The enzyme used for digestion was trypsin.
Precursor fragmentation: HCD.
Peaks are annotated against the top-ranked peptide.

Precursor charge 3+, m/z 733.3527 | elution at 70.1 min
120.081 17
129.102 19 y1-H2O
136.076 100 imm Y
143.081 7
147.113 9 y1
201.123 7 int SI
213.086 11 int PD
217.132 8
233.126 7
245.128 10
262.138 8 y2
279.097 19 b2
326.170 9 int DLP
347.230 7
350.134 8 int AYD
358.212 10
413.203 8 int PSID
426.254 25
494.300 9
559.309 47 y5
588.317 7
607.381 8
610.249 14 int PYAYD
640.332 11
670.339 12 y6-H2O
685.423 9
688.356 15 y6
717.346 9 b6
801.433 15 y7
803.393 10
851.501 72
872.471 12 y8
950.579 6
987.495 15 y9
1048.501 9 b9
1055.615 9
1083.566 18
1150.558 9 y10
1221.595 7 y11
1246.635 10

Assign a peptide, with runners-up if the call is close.
YDLPDLPYAYDALEPSIDK (high, 99%)

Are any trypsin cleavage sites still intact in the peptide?
Zero missed sites.

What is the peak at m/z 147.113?
The identity of the m/z 147.113 peak is y1: the last residue (K), charge 1+.

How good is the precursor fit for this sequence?
The m/z calculates to 733.3562, so the error is -4.7 ppm.

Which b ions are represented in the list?
b2, b6 and b9.